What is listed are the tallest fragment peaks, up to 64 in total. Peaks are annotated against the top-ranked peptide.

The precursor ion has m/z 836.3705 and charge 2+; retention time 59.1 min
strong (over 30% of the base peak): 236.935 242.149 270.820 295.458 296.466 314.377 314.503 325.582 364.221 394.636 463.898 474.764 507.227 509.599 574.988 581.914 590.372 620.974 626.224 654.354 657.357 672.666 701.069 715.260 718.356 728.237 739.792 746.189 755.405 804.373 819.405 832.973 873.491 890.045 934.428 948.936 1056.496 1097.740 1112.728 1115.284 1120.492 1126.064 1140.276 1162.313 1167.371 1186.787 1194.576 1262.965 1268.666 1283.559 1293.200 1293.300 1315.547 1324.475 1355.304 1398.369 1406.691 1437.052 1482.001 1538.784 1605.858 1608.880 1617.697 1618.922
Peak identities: b3 at 242.149, y6-CH4SO at 654.354, y6 at 718.356, y7-CH4SO at 755.405, parent-CH4SO^2+ at 804.373, y7 at 819.405, y8 at 934.428, y10-CH4SO at 1056.496, y10 at 1120.492, y11 at 1283.559
Possible identities: {"AGLM[Oxidation]YADDTPVEAM[Oxidation]R": "90%"}
Mods: oxidation on M4 and oxidation on M14; Formula: C69H110N18O26S2; Theoretical neutral mass: 1670.7280 Da; Precursor error: -0.9 ppm; Backbone bonds with an ion: 6 of 14; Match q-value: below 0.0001; From protein: glutamate--tRNA ligase (CHLRE_11g467547v5, A8JF35); Location: 322-336; Organism: Chlamydomonas reinhardtii; Neutral mass: 1670.726 Da; Stretches of unproven order: A1-L3, A6-D7, P10-R15

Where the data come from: The material is from Chlamydomonas reinhardtii. Recorded for this sample: material: soluble secretome of mating gametes; extract: SDS-PAGE gel slice, tryptic digest. Protease used: trypsin. The mass spectrometer used for acquisition was Orbitrap Fusion.